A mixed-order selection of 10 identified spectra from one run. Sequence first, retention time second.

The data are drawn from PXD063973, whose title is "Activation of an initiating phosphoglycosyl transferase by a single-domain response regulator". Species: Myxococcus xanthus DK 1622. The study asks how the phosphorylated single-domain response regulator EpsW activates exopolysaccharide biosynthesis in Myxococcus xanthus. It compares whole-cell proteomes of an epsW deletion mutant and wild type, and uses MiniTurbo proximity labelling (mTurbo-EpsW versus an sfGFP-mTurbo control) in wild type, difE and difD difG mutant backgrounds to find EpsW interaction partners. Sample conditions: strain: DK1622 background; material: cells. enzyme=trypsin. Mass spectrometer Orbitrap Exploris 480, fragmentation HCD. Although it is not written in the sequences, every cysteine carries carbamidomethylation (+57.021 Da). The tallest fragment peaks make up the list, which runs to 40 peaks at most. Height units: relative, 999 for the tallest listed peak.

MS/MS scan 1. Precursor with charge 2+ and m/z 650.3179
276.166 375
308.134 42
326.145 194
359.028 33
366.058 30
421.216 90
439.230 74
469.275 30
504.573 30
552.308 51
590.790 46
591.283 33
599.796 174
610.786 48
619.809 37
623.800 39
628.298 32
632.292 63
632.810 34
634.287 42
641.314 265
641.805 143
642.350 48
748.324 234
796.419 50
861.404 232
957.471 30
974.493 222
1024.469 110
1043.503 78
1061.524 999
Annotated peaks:
276.166 y2 +TR
634.287 y5 +NED
748.324 y6 +N
861.404 y7 +I
974.493 y8 +L
1061.524 y9 +S
599.796 y10^2 +H
326.145 b3 +THS
439.230 b4 +L
552.308 b5 +I
1024.469 b9
957.471 y8-NH3
1043.503 y9-H2O
590.790 y10-H2O^2
591.283 y10-NH3^2
308.134 b3-H2O
421.216 b4-H2O
641.314 parent-H2O^2
641.805 parent-NH3^2
Ranking:
1) THSLINNEDTR (0.99)
RT (min): 10.9

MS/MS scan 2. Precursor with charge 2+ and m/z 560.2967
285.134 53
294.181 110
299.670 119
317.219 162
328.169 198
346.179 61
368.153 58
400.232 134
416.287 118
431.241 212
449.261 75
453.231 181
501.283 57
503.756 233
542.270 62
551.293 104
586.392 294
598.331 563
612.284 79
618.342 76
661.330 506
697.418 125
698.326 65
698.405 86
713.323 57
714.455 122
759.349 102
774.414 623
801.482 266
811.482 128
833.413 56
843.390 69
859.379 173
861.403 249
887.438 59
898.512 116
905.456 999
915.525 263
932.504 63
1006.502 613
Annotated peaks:
294.181 y2 +FK
431.241 y3 +H
661.330 y5 +TE
774.414 y6 +L
905.456 y7 +M
453.231 y7^2
1006.502 y8 +T
503.756 y8^2
346.179 b3 +ITM
542.270 y4-H2O
887.438 y7-H2O
328.169 b3-H2O
551.293 parent-H2O^2
285.134 internal-HF
Ranking:
1) ITMLTEHFK (0.99)
RT (min): 19.9

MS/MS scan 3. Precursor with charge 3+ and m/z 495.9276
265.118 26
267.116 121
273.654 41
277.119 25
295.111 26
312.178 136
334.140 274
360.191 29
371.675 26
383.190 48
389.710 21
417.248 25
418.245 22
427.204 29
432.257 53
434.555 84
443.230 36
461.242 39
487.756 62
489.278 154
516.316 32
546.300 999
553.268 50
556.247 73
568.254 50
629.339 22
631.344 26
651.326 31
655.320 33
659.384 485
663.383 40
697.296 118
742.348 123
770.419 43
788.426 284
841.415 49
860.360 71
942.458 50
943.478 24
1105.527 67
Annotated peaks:
312.178 y2 +HR
427.204 y3 +D
556.247 y4 +E
655.320 y5 +V
742.348 y6 +S
371.675 y6^2
841.415 y7 +V
942.458 y8 +T
1105.527 y9 +Y
553.268 y9^2
651.326 y11^2 +PV
434.555 y11^3
Ranking:
1) ALPVYTVSVEDHR (0.99)
RT (min): 21.2

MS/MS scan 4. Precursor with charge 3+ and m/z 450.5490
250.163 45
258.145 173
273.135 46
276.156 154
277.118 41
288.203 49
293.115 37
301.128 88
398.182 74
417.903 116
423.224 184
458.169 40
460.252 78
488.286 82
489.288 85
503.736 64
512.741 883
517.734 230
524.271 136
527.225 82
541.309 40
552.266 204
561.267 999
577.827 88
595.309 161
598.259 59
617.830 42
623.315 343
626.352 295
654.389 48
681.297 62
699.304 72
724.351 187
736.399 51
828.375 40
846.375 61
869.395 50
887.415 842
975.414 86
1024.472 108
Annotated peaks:
276.156 y2 +EK
423.224 y3 +F
524.271 y4 +T
595.309 y5 +A
724.351 y6 +E
887.415 y7 +Y
1024.472 y8 +H
512.741 y8^2
561.267 y9^2 +P
258.145 y2-H2O
503.736 y8-H2O^2
552.266 y9-H2O^2
273.135 internal-HY-CO
277.118 internal-FE
293.115 internal-YE
301.128 internal-HY
398.182 internal-PHY
527.225 internal-PHYE
598.259 internal-PHYEA
Ranking:
1) DLPHYEATFEK (0.99)
RT (min): 19.9

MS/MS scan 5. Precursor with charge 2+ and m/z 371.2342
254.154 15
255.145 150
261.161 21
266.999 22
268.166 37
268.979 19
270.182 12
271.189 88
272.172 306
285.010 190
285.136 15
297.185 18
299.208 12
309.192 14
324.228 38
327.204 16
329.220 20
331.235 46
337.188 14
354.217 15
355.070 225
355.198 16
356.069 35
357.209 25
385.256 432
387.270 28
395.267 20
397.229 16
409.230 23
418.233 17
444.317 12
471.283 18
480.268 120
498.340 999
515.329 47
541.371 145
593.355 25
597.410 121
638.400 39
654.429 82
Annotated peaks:
272.172 y2 +PR
385.256 y3 +I
498.340 y4 +I
597.410 y5 +V
299.208 y5^2
654.429 y6 +G
255.145 y2-NH3
270.182 internal-GVI
324.228 internal-IIP
Ranking:
1) SGVIIPR (0.99)
RT (min): 17.4

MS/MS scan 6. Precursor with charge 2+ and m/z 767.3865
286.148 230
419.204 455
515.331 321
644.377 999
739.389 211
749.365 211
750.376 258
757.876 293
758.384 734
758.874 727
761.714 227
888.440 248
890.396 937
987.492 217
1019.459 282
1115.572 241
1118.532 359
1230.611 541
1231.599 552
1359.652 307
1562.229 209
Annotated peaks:
515.331 y4
644.377 y5 +E
888.440 y7 +ED
987.492 y8 +V
1115.572 y9 +Q
1230.611 y10 +D
419.204 b3 +FRD
890.396 b7
1019.459 b8 +E
1118.532 b9 +V
1231.599 b10 +I
1359.652 b11 +Q
286.148 y2-NH3
758.384 parent-H2O^2
758.874 parent-NH3^2
Ranking:
1) FRDQVEDEVIQR (0.99)
RT (min): 16.7

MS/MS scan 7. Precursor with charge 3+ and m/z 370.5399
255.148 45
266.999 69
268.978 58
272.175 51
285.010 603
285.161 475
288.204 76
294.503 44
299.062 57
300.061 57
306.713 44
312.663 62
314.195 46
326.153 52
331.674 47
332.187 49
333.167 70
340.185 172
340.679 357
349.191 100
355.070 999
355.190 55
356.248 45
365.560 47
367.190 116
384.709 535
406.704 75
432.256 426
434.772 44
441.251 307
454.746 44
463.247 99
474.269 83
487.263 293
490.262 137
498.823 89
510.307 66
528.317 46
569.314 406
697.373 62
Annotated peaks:
432.256 y4
569.314 y5 +H
285.161 y5^2
697.373 y6 +Q
349.191 y6^2
384.709 y7^2 +A
441.251 y8^2 +L
294.503 y8^3
340.185 y6-H2O^2
340.679 y6-NH3^2
Ranking:
1) EVLAQHGLSR (0.99)
RT (min): 12.1

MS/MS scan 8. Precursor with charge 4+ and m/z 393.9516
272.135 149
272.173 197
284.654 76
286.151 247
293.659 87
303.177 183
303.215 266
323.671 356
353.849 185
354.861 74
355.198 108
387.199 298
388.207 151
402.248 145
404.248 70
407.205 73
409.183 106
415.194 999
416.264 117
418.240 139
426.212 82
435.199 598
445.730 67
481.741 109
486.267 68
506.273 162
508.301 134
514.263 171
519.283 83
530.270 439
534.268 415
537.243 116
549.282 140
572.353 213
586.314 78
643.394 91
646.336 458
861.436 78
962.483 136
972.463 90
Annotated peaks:
404.248 y3 +KEK
519.283 y4 +D
861.436 y7 +DNL
962.483 y8 +T
481.741 y8^2
530.270 y9^2 +P
353.849 y9^3
286.151 b2 +RE
415.194 b3 +E
514.263 b4 +V
387.199 a3
486.267 a4
Ranking:
1) REEVPTDNLDKEK (0.99)
Probably mixed in: RDYVPMDKR (3+), giving b2 272.135, y2 303.215, y3 418.240, b3 435.199, b4 534.268, y4 549.282, y5 646.336
RT (min): 10.7

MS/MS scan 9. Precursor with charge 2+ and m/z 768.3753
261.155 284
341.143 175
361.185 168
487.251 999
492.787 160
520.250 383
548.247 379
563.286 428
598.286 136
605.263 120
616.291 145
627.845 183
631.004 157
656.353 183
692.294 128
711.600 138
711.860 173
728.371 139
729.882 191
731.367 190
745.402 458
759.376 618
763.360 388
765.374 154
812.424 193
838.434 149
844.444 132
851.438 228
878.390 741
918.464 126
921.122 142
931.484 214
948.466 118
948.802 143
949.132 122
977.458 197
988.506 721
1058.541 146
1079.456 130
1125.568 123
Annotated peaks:
361.185 y3 +GER
731.367 y6 +LQE
844.444 y7 +L
931.484 y8 +S
988.506 y9 +G
1125.568 y10 +H
563.286 y10^2
548.247 b5
605.263 b6 +G
692.294 b7 +S
918.464 b9 +LL
520.250 a5
759.376 parent-H2O^2
Ranking:
1) [Gln->pyro-Glu]-QLGEHGSLLQEGER (0.99)
RT (min): 21.9

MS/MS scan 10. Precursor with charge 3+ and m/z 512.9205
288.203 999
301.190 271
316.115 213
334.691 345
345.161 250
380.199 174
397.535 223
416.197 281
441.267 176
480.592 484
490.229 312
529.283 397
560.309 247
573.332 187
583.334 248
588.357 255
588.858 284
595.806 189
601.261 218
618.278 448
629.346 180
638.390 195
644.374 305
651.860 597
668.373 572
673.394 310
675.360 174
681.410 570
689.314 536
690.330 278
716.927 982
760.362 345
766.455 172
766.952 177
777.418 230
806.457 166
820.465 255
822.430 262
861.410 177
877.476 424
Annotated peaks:
490.229 y4
760.362 y7 +AAQ
861.410 y8 +T
345.161 b3 +ACL
416.197 b4 +A
529.283 b5 +I
601.261 y5-NH3
316.115 internal-EDA
Ranking:
1) ACLAIFTAAQEDAR (0.99)
RT (min): 27.7